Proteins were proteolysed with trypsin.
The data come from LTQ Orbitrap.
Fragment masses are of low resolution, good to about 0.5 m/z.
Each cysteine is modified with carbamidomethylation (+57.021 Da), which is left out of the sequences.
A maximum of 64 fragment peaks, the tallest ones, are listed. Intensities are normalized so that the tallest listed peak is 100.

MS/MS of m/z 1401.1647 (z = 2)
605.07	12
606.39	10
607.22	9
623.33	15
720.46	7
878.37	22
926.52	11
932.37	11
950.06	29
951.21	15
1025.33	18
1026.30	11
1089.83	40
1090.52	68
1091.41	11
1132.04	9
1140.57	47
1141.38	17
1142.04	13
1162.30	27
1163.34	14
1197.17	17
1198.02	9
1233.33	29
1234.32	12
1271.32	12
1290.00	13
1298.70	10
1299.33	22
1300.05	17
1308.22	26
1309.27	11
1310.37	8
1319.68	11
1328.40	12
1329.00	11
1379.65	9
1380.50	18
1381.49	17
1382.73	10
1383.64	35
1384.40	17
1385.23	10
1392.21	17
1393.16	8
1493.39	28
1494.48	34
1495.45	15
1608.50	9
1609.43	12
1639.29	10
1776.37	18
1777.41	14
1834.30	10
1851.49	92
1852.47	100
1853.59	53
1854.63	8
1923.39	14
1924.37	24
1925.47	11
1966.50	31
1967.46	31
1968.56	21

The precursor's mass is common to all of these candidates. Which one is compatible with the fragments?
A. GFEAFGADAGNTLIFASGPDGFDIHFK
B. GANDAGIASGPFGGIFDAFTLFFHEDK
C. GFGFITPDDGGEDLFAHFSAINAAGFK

C, that is, GFGFITPDDGGEDLFAHFSAINAAGFK.

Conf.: firm
Peak identities:
1852.47	y18 iso1
1851.49	y18
1140.57	y22++
1089.83	y21++
1967.46	y19 iso1
1966.50	y19
950.06	b9
1233.33	y12
1493.39	y14
1162.30	y11
1308.22	b13
878.37	y9
1776.37	b17
1025.33	y10
1380.50	y13
1392.21	parent-H2O++
1381.49	y13 iso1
951.21	b9 iso1
1923.39	b18
1777.41	b17 iso1
1163.34	y11 iso1
605.07	b6-H2O
1234.32	y12 iso1
1026.30	y10 iso1
1309.27	b13 iso1
1639.29	b16
1608.50	y15